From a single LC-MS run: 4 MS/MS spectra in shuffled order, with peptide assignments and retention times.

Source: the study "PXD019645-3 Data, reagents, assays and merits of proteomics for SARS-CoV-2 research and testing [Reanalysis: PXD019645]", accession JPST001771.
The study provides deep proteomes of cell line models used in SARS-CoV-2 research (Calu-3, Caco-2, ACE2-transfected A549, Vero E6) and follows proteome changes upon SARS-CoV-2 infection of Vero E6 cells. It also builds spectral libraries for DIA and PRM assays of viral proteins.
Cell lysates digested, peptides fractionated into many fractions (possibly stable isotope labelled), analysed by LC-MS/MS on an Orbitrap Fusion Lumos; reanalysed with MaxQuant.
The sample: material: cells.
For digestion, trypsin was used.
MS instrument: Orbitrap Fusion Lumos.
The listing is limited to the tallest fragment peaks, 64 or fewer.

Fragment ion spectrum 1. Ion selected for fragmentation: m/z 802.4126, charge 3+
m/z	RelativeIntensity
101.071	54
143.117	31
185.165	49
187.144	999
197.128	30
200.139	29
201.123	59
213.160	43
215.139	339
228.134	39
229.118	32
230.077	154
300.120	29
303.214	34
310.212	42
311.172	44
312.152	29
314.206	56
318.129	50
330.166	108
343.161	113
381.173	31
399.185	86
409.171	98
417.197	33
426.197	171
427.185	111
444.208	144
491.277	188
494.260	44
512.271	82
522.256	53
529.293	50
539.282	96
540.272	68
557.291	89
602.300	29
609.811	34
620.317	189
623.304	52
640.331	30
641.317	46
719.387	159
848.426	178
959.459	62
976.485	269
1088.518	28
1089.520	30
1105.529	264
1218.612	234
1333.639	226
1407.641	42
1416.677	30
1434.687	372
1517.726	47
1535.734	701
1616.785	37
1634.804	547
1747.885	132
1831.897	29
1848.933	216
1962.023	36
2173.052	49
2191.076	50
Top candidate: TLDNLTIVTTDLEQEVEGMRK
Match probability: 99%
Not ruled out: none found
Assignments: {"187.144": "a2", "1535.734": "y13", "1634.804": "y14", "1434.687": "y12", "215.139": "b2", "976.485": "y8", "1105.529": "y9", "1218.612": "y10", "1333.639": "y11", "1848.933": "y16", "620.317": "y5", "491.277": "y4", "848.426": "y7", "426.197": "b4-H2O", "719.387": "y6", "230.077": "internal DN", "444.208": "b4", "1747.885": "y15", "343.161": "internal LDN", "427.185": "b4-NH3", "330.166": "b3", "539.282": "b5-H2O", "557.291": "b5", "959.459": "y8-NH3", "201.123": "internal VT", "314.206": "internal TIV", "101.071": "Imm-Q", "2191.076": "y19", "318.129": "internal TTD", "529.293": "a5", "185.165": "internal IV-CO", "1517.726": "y13-H2O", "641.317": "b6-NH3", "213.160": "internal IV", "228.134": "internal NL", "1616.785": "y14-H2O", "1962.023": "y17", "609.811": "y10++", "303.214": "y2", "417.197": "internal VTTD", "229.118": "internal LD", "1416.677": "y12-H2O", "640.331": "b6-H2O", "197.128": "b2-H2O", "200.139": "internal NL-CO", "312.152": "b3-H2O", "300.120": "internal TTD-H2O", "1831.897": "y16-NH3"}
RT: 15.6 min

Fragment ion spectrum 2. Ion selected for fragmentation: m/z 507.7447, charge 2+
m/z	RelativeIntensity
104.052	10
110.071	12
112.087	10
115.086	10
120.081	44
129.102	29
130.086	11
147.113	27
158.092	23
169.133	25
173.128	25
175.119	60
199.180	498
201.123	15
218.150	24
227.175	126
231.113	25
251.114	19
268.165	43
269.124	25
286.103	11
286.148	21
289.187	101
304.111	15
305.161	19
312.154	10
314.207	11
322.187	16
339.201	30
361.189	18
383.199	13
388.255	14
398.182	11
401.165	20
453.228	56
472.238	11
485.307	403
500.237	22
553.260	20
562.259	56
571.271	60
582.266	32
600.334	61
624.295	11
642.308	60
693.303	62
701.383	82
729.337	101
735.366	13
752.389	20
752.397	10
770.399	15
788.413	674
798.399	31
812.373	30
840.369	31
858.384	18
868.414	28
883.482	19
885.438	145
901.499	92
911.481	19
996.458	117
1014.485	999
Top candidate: ERFEMFR
Match probability: 99%
Not ruled out: none found
Assignments: {"1014.485": "prec", "885.438": "y6", "729.337": "y5", "693.303": "b5", "175.119": "y1", "453.228": "y3", "562.259": "b4", "120.081": "Imm-F", "582.266": "y4", "840.369": "b6", "812.373": "a6", "868.414": "y6-NH3", "269.124": "b2-NH3", "158.092": "y1-NH3", "286.148": "b2", "305.161": "y2-NH3", "322.187": "y2", "112.087": "Imm-R-NH3", "104.052": "Imm-M"}
RT: 7.1 min

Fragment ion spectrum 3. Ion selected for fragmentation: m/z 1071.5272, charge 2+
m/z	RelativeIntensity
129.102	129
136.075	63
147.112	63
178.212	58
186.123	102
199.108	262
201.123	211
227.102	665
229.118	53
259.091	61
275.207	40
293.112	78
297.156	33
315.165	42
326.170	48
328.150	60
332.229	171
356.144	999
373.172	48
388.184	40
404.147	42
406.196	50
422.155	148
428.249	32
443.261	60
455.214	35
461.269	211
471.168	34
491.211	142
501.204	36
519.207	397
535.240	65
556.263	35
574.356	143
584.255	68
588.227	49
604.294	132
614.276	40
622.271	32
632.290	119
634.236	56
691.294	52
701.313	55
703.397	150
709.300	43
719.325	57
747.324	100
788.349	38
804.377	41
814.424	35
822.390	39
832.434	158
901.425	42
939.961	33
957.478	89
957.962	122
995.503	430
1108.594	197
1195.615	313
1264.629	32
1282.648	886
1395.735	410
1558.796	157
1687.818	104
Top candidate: DLPEEYLSSIYEEIEGKK
Match probability: 99%
Not ruled out: none found
Assignments: {"356.144": "internal PEE", "1282.648": "y11", "227.102": "internal PE", "995.503": "y8", "1395.735": "y12", "519.207": "internal PEEY", "1195.615": "y10", "199.108": "internal PE-CO", "201.123": "a2", "461.269": "y4", "1108.594": "y9", "332.229": "y3", "832.434": "y7", "1558.796": "y13", "703.397": "y6", "422.155": "internal EEY", "574.356": "y5", "129.102": "y1-H2O", "632.290": "internal PEEYL", "186.123": "internal GK", "747.324": "b6", "957.478": "y16++", "293.112": "internal EY", "584.255": "b5", "535.240": "internal EEYL", "147.112": "y1", "136.075": "Imm-Y", "259.091": "internal EE", "443.261": "y4-H2O", "719.325": "a6", "229.118": "b2", "406.196": "internal EYL", "326.170": "b3", "404.147": "internal EEY-H2O", "315.165": "internal EGK", "388.184": "internal EYL-H2O", "275.207": "y2", "455.214": "b4", "556.263": "a5", "814.424": "y7-H2O", "297.156": "internal EGK-H2O", "1264.629": "y11-H2O", "428.249": "internal IEGK"}
RT: 16.3 min

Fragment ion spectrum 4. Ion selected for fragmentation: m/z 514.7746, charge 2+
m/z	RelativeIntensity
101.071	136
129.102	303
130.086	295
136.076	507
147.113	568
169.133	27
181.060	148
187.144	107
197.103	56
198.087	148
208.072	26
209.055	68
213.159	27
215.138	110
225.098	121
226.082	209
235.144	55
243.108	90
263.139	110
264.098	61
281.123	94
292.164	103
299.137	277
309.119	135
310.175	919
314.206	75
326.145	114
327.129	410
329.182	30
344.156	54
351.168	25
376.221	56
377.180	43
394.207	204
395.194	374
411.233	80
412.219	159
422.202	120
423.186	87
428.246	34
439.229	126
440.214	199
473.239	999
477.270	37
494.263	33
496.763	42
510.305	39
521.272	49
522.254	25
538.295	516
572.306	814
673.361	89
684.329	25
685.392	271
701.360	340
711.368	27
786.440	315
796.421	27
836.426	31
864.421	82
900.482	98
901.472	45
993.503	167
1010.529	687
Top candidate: QNTLVYYK
Match probability: 99%
Not ruled out: none found
Assignments: {"473.239": "y3", "310.175": "y2", "572.306": "y4", "147.113": "y1", "538.295": "b5-H2O", "136.076": "Imm-Y", "327.129": "b3-NH3", "701.360": "b6-H2O", "786.440": "y6", "129.102": "y1-H2O", "130.086": "y1-NH3", "685.392": "y5", "226.082": "b2-NH3", "440.214": "b4-NH3", "101.071": "a1", "439.229": "b4-H2O", "225.098": "b2-H2O", "326.145": "b3-H2O", "263.139": "internal VY", "215.138": "internal TL", "187.144": "internal TL-CO", "292.164": "y2-H2O", "900.482": "y7", "243.108": "b2", "864.421": "b7-H2O", "314.206": "internal TLV", "376.221": "internal LVY", "235.144": "internal VY-CO", "344.156": "b3", "477.270": "internal TLVY", "329.182": "internal NTL", "213.159": "internal LV"}
RT: 6.8 min